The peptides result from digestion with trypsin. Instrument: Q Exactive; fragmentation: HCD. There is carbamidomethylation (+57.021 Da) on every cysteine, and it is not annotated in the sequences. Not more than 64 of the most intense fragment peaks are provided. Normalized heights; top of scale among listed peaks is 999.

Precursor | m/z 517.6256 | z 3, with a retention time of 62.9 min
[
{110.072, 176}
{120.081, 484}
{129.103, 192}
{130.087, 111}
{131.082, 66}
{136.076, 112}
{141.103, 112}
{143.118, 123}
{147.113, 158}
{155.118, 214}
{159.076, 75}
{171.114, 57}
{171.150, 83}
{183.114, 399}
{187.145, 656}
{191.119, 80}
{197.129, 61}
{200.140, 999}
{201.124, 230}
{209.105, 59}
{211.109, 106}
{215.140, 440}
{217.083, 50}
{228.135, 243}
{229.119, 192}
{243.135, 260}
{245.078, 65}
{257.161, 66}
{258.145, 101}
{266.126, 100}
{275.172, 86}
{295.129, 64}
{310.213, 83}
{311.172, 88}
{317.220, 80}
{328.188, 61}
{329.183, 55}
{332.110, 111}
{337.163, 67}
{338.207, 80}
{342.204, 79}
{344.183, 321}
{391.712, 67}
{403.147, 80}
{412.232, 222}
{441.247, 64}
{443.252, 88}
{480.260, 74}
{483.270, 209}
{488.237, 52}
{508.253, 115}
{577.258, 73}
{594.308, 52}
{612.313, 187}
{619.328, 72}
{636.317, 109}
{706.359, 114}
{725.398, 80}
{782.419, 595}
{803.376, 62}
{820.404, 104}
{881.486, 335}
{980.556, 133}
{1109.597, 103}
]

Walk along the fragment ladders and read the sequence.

The precursor's neutral mass is 1549.855 Da, given m/z 517.6256 and charge 3+.

Series: y; read from: C-terminus; start: water plus a proton (19.018):
y1 147.113: +128.095 = K
y2 275.172: +128.059 = Q
y3 412.232: +137.060 = H
y4 483.270: +71.038 = A
y5 612.313: +129.043 = E
y6 725.398: +113.085 = L/I
y7 782.419: +57.021 = G
y8 881.486: +99.067 = V
y9 980.556: +99.070 = V
y10 1109.597: +129.041 = E
Last y ion to whole peptide (MH+): 441.27 = a stretch that the mass alone does not identify

Start at 1.007 (a proton) and follow the b series from the N-terminus:
b2 228.135: +227.128 = a mass that would fit A + R, or L/I + N, or Q + V
b3 329.183: +101.048 = T

From b 329.183, y 1109.597 and the neutral mass: 113.09 = L/I

Combined: <227.128>TLEVVGLEAHQK. These steps give only the mass of each gap. L stands for leucine or isoleucine, which have the same mass.

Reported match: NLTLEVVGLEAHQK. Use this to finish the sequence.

Gap 227.128 -> NL (227.127)
The peptide's calculated mass is 1549.846 Da.

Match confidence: 99%
Peak labels: 110.072 (imm. H), 129.103 (y1-H2O), 130.087 (y1-NH3), 143.118 (int. GL-CO), 147.113 (y1), 171.114 (int. GL), 187.145 (int. LT-CO), 197.129 (int. LT-H2O), 200.140 (a2), 201.124 (int. EV-CO), 209.105 (int. AH), 211.109 (b2-NH3), 215.140 (int. LT), 228.135 (b2), 229.119 (int. EV), 243.135 (int. LE), 257.161 (y2-H2O), 258.145 (y2-NH3), 266.126 (int. HQ), 275.172 (y2), 311.172 (b3-H2O), 328.188 (int. EVV), 329.183 (b3), 337.163 (int. AHQ), 342.204 (int. LEV), 344.183 (int. TLE), 391.712 (y7^2), 412.232 (y3), 441.247 (y8^2), 443.252 (int. TLEV), 483.270 (y4), 594.308 (y5-H2O), 612.313 (y5), 725.398 (y6), 782.419 (y7), 881.486 (y8), 980.556 (y9), 1109.597 (y10)
Likely co-fragmented peptide: ASEDLVINSGNMGIK/3 at m/z 516.60, with 159.076 (b2), 317.220 (y3), 403.147 (b4), 619.328 (y6), 706.359 (y7), 820.404 (y8)